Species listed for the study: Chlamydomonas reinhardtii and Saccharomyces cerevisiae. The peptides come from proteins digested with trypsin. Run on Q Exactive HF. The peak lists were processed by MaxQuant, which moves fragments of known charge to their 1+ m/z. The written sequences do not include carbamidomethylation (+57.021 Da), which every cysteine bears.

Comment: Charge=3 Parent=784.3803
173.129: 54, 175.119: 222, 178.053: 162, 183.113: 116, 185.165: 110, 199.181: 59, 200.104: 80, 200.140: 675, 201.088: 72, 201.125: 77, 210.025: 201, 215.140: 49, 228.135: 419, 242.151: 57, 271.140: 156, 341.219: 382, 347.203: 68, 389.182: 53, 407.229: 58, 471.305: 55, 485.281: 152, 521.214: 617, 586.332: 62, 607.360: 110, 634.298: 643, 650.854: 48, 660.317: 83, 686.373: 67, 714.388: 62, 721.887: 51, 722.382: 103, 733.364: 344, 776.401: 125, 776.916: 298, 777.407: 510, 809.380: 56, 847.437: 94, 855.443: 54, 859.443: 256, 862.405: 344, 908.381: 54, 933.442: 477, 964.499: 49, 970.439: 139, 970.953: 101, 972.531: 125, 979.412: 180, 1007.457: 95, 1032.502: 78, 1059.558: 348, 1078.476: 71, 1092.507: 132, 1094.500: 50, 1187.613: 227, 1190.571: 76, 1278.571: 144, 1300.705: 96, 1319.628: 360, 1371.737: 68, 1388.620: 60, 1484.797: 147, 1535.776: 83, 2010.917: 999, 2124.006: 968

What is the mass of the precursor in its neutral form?
2350.119 Da, found by subtracting 1.00728 from the m/z and multiplying the difference by 3.

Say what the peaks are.
- 175.119: y1
- 200.140: a2
- 201.088: internal AE
- 228.135: b2
- 341.219: b3
- 521.214: y4
- 634.298: y5
- 660.317: b11^2
- 733.364: y6
- 862.405: y7
- 933.442: y8
- 970.439: y16^2
- 1032.502: y9
- 1190.571: b10
- 1319.628: b11
- 1388.620: y12-NH3
- 2010.917: y17
- 2124.006: y18

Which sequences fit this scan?
NLIAYNRTDEEVAEVIGCER - 99%

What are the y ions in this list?
y1, y4, y5, y6, y7, y8, y9, y16, y17 and y18.

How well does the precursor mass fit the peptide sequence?
Compared with the calculated m/z (784.3814), the error amounts to -1.4 ppm.

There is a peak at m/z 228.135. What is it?
m/z: 228.135 | Ion: b2 | Description: the first 2 residues (NL), charge 1+

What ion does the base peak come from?
The peak at m/z 2010.917 is y17: the last 17 residues (AYNRTDEEVAEVIGCER), charge 1+.